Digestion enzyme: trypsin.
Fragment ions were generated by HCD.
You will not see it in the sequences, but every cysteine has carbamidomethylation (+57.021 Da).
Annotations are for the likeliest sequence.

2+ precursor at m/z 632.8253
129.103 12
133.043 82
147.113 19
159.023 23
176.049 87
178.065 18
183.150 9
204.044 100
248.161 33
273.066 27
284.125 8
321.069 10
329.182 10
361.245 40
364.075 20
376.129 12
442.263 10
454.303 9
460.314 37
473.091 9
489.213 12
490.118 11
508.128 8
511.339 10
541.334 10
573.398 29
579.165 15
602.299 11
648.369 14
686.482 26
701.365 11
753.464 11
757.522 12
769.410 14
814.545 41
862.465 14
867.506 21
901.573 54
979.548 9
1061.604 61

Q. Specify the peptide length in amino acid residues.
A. Peptide length = 11 residues.

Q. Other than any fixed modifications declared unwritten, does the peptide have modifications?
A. Yes. Modification list: carbamylation on the N-terminus.

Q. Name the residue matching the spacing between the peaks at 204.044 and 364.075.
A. Difference 160.031, in line with cysteine (C) with carbamidomethylation (residue mass 160.031).

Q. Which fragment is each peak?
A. 147.113 [y1], 248.161 [y2], 361.245 [y3], 460.314 [y4], 573.398 [y5], 686.482 [y6], 757.522 [y7], 814.545 [y8], 901.573 [y9], 1061.604 [y10], 204.044 [b1], 364.075 [b2], 508.128 [b4], 579.165 [b5], 129.103 [y1-H2O], 490.118 [b4-H2O], 176.049 [a1], 329.182 [int SGAI], 376.129 [int CSGA], 133.043 [immonium C(cam)]

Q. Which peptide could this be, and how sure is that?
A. (carb)-CCSGAIIVLTK [very high]
Probable second peptide in the scan: RAIVAIENPADVSVISSR (3+), giving 511.339 [b5], 648.369 [y6], 753.464 [b7], 862.465 [y8], 867.506 [b8]